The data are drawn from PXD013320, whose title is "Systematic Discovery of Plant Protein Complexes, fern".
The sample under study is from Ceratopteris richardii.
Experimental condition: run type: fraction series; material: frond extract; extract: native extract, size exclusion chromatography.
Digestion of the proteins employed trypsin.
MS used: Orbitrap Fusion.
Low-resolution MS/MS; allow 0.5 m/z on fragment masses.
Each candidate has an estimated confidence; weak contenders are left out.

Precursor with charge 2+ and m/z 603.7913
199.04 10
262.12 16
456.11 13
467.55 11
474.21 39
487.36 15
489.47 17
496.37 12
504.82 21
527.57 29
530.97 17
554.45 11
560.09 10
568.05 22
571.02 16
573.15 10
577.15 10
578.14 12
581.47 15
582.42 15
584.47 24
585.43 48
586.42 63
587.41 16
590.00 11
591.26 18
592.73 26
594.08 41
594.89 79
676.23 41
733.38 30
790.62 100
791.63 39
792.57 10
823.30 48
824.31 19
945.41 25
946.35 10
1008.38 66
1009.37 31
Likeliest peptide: VVGQFSDPDSR
Probability: 0.99
Next best: -
Modifications: none; Elemental formula: C51H79N15O19; Intensity explained: 43%; Protein match: Thioredoxin domain-containing protein (KP509_29G044400, A0A8T2R8X8); Order taken from the database: G3-Q4, S6-D7, P8-D9, S10-R11
Identified fragments:
199.04 10 b2
262.12 16 y2
456.11 13 y4-H2O
467.55 11 ?
474.21 39 y4
487.36 15 ?
489.47 17 ?
496.37 12 ?
504.82 21 y9++
527.57 29 ?
530.97 17 ?
554.45 11 y10++
560.09 10 ?
568.05 22 ?
571.02 16 ?
573.15 10 ?
577.15 10 ?
578.14 12 ?
581.47 15 ?
582.42 15 ?
584.47 24 ?
585.43 48 ?
586.42 63 ?
587.41 16 ?
590.00 11 ?
591.26 18 ?
592.73 26 ?
594.08 41 ?
594.89 79 prec-H2O++
676.23 41 y6
733.38 30 b7
790.62 100 ?
791.63 39 ?
792.57 10 ?
823.30 48 y7
824.31 19 y7 isotope
945.41 25 b9
946.35 10 b9 isotope
1008.38 66 y9
1009.37 31 y9 isotope